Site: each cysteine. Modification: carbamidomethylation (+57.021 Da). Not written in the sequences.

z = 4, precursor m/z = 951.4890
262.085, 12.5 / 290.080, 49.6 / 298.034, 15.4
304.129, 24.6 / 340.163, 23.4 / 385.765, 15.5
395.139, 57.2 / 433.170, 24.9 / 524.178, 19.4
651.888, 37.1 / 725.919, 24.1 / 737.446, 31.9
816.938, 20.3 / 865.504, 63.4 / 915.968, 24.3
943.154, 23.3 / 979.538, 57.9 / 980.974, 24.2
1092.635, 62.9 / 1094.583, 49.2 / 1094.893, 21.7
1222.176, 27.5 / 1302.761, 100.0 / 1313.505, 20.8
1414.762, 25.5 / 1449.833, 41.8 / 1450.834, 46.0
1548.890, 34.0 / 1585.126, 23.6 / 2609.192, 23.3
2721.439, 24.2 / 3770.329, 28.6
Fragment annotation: int CE-CO at 262.085; int CE at 290.080; int PQN at 340.163; b3 at 395.139; b4 at 524.178; y12++ at 651.888; y6 at 737.446; y8 at 865.504; y26+++ at 943.154; y9 at 979.538; y10 at 1092.635; y12 at 1302.761; y13 at 1449.833; y13 isotope at 1450.834; y14 at 1548.890
Proposed sequence: SFCEPQNLDGNVAMQLAEHIVFPILNGAALHIQR
How sure: 90%
Molecular formula: C168H264N48O49S2
Theoretical neutral mass: 3801.9083 Da
Matched intensity: 61%
Bonds covered: 10 of 33
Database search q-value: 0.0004

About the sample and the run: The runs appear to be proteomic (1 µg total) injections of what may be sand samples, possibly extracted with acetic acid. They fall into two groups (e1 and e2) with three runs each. Peptides were generated by digestion with trypsin. Ion dissociation was performed by HCD.